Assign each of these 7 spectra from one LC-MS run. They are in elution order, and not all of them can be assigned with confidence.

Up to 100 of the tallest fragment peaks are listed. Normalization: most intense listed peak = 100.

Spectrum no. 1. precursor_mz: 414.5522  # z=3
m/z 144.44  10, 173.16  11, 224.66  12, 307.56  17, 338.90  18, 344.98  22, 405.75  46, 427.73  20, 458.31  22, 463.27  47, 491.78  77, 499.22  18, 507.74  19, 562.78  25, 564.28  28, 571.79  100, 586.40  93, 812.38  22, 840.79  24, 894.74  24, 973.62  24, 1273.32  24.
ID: VC[Carbamidomethyl]GN[Deamidated]SHGLIRK (almost certain)
Modifications: carbamidomethylation on C2 and deamidation on N4; Calculated monoisotopic mass: 1240.6346 Da; Precursor error: +0.1 ppm; Explained intensity: 55%; Neutral mass: 1240.635 Da
Annotated peaks: y7++ = 405.75, y8++ = 463.27, y9++ = 491.78, y10-H2O++ = 562.78, y10++ = 571.79, y5+ = 586.40

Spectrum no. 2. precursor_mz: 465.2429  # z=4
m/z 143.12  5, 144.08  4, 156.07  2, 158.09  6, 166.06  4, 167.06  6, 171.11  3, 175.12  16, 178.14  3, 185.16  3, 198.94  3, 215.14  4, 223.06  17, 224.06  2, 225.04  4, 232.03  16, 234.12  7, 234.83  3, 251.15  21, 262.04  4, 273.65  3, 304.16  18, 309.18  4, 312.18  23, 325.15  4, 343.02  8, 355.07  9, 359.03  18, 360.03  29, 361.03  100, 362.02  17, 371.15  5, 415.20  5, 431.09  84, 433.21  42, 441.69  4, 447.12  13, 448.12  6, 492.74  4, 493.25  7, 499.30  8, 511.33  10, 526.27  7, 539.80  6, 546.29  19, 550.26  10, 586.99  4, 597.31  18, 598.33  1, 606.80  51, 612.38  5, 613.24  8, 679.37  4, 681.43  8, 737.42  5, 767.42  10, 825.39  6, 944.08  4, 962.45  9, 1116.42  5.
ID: LHHIVHC[Carbamidomethyl]SLDVIEER selected as M+1 (almost certain)
Modifications: carbamidomethylation on C7; Calculated monoisotopic mass: 1855.9363 Da; Explained intensity: 27%; Neutral mass: 1856.942 Da (M+1 peak)
Annotated peaks: y1-NH3+ = 158.09, y1+ = 175.12, b2+ = 251.15, y4++ = 273.65, y2+ = 304.16, y3-H2O+ = 415.20, y3+ = 433.21, b8++ = 492.74, b8++ M+1 = 493.25, y4+ = 546.29, b10++ = 606.80, b6+ = 737.42

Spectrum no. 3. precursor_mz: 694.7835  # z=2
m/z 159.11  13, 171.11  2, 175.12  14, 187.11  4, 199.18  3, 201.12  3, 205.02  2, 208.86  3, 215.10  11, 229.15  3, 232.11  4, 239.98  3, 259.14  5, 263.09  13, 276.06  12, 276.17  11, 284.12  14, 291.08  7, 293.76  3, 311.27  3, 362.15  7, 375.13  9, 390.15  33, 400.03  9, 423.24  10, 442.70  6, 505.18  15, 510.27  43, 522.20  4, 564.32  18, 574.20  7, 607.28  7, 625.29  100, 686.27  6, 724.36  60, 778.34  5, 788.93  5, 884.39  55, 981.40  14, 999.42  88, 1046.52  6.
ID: C[Pyro-carbamidomethyl]FVDC[Carbamidomethyl]VDSFTR (more likely than not)
Neutral mass: 1387.552 Da
Annotated peaks: y1+ = 175.12, VD-CO internal = 187.11, VD internal = 215.10, y2-NH3+ = 259.14, a2+ = 263.09, DC[Carbamidomethyl] internal = 276.06, y2+ = 276.17, b2+ = 291.08, a3+ = 362.15, VDC[Carbamidomethyl] internal = 375.13, b3+ = 390.15, y3+ = 423.24, y7++ = 442.70, b4+ = 505.18, y4+ = 510.27, FVDC[Carbamidomethyl] internal = 522.20, y5-H2O+ = 607.28, y5+ = 625.29, p-NH3++ = 686.27, y6+ = 724.36, y7+ = 884.39, y8-H2O+ = 981.40, y8+ = 999.42

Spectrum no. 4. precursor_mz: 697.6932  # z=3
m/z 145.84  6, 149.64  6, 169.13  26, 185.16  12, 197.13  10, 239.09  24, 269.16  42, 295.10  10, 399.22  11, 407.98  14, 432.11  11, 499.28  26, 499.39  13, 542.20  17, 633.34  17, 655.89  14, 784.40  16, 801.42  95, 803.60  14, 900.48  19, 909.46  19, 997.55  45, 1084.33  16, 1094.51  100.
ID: VLDHPAFQADPVGSIFQHL (highly likely)
Modifications: none; Calculated monoisotopic mass: 2090.0585 Da; Precursor error: -0.4 ppm; Explained intensity: 65%; Neutral mass: 2090.058 Da; Specificity: one end was not made by the enzyme
Annotated peaks: a2+ = 185.16, PV internal = 197.13, y2+ = 269.16, y9++ = 499.28, b6+ = 633.34, y7-NH3+ = 784.40, y7+ = 801.42, y8+ = 900.48, y9+ = 997.55, b10+ = 1094.51

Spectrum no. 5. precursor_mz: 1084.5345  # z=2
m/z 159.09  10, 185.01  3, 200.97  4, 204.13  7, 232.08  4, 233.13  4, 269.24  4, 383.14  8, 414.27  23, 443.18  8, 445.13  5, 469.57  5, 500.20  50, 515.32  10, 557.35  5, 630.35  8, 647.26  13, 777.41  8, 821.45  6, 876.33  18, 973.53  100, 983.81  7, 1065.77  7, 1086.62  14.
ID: C[Carbamidomethyl]IWGFGDGSTIPVFDTPIGK selected as M+1 (highly likely)
Modifications: carbamidomethylation on C1; Calculated monoisotopic mass: 2166.0456 Da; Explained intensity: 54%; Neutral mass: 2167.054 Da (M+1 peak)
Annotated peaks: W immonium = 159.09, y2+ = 204.13, y4+ = 414.27, y5+ = 515.32, y6+ = 630.35, y7+ = 777.41, y9+ = 973.53, y10+ = 1086.62

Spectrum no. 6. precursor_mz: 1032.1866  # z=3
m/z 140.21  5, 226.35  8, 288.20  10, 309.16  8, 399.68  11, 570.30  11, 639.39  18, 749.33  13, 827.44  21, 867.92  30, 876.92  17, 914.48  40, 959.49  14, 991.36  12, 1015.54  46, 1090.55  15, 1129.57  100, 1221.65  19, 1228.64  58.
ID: VGTYDTQLVEHFFQSLVNTSGMTLHIR selected as M+1 (highly likely)
Modifications: none; Calculated monoisotopic mass: 3092.5390 Da; Explained intensity: 81%; Neutral mass: 3093.538 Da (M+1 peak)
Annotated peaks: y2+ = 288.20, y5+ = 639.39, y7+ = 827.44, b15-H2O++ = 867.92, b15++ = 876.92, y8+ = 914.48, b9-H2O+ = 959.49, y9+ = 1015.54, b19++ = 1090.55, y10+ = 1129.57, y11+ = 1228.64

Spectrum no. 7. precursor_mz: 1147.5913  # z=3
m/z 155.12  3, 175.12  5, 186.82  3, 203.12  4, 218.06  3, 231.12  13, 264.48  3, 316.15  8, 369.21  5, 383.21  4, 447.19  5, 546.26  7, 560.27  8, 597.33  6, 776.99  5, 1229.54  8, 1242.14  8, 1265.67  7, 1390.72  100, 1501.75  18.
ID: VMISEVPTVAIDLVEIEVNSSVLNDEFIAHR selected as M+2 (about even)
Neutral mass: 3439.752 Da (M+2 peak)
Annotated peaks: y1+ = 175.12, a2+ = 203.12, b2+ = 231.12, SEV internal = 316.15, PTVA internal = 369.21, y3+ = 383.21, b5+ = 560.27, PTVAID internal = 597.33, y22++ = 1242.14, y25++ = 1390.72, y13+ = 1501.75

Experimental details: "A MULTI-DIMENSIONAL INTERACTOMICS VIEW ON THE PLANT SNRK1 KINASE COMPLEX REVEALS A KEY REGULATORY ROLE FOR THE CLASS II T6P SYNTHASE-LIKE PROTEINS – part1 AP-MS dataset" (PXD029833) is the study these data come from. The biological material was derived from Arabidopsis thaliana. The proteins had been digested by trypsin.